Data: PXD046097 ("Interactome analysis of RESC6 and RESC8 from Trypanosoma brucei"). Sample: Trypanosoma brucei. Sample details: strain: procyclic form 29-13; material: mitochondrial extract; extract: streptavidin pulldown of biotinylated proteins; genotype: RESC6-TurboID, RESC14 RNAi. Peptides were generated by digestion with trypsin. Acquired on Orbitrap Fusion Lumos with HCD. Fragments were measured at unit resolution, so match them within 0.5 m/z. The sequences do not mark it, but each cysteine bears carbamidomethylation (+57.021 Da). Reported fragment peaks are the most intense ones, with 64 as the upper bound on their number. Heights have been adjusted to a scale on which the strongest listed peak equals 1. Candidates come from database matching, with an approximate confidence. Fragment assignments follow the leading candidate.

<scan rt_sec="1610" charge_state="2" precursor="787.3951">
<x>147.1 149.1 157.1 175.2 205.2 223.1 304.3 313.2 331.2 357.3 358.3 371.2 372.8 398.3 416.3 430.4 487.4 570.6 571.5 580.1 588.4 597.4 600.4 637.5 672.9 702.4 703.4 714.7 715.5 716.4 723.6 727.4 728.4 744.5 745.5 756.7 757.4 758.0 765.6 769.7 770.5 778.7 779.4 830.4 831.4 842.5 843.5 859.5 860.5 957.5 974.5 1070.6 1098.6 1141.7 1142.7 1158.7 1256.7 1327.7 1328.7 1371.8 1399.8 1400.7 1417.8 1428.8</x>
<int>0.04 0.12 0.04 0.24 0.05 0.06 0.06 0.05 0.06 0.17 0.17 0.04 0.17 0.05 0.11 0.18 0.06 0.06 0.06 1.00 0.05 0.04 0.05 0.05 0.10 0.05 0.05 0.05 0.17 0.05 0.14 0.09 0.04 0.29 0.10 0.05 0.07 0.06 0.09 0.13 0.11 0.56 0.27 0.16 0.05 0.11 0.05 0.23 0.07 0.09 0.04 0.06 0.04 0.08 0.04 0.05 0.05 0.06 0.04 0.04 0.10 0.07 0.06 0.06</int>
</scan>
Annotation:
mz,ion
175.2,y1+
304.3,y2+
597.4,y4+
744.5,y5+
859.5,y6+
430.4,y6++
974.5,y7+
1158.7,y9+
580.1,y9++
637.5,y10++
672.9,y11++
723.6,y12++
416.3,b4+
487.4,b5+
600.4,b6+
715.5,b7+
830.4,b8+
1399.8,b12+
157.1,y1-H2O+
727.4,y5-NH3+
842.5,y6-NH3+
957.5,y7-NH3+
1070.6,y8-NH3+
1141.7,y9-NH3+
1256.7,y10-NH3+
1327.7,y11-NH3+
1428.8,y12-NH3+
398.3,b4-H2O+
1371.8,a12+
778.7,precursor-H2O++
716.4,b7+ isotope
728.4,y5-NH3+ isotope
745.5,y5+ isotope
831.4,b8+ isotope
843.5,y6-NH3+ isotope
860.5,y6+ isotope
1142.7,y9-NH3+ isotope
1328.7,y11-NH3+ isotope
1400.7,b12+ isotope
Peptide call: KTADALDDFHRER
P(correct): 0.99
Competing matches: none found
Backbone bonds with an ion: 11 of 12; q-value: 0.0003; From protein: Acetyl-CoA carboxylase, putative (Tb08.10K10.720, Q57YR7); Location: 1877-1889; Measured neutral mass: 1572.776 Da